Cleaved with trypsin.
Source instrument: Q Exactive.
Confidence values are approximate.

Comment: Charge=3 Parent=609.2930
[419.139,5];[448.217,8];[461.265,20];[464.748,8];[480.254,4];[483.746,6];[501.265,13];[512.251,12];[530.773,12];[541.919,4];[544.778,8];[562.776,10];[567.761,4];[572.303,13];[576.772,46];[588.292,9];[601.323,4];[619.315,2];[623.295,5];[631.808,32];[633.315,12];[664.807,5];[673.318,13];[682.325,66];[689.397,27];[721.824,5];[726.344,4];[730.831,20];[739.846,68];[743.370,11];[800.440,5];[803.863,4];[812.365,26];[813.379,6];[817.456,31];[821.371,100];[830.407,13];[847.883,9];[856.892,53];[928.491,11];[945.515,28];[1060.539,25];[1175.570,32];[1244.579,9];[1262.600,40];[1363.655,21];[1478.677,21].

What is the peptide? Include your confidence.
LAYDTSDDQQDITRGK
Reliability: secure, 99%
Alternatives: none close

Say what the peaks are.
689.397 is y6, 817.456 is y7, 945.515 is y8, 1060.539 is y9, 530.773 is y9++, 1175.570 is y10, 588.292 is y10++, 1262.600 is y11, 631.808 is y11++, 1363.655 is y12, 682.325 is y12++, 1478.677 is y13, 739.846 is y13++, 821.371 is y14++, 856.892 is y15++, 800.440 is y7-NH3, 928.491 is y8-NH3, 464.748 is y8-NH3++, 1244.579 is y11-H2O, 623.295 is y11-NH3++, 673.318 is y12-H2O++, 730.831 is y13-H2O++, 812.365 is y14-H2O++, 847.883 is y15-H2O++

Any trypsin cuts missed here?
1, after R14.

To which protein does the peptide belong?
Ribulose bisphosphate carboxylase/oxygenase activase, chloroplastic (RCA, P10896), residues 74 to 89 (not unique: other genes encoding it, 1).

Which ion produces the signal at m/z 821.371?
The peak at m/z 821.371 is the ion y14++, which here means the last 14 residues (YDTSDDQQDITRGK), charge 2+.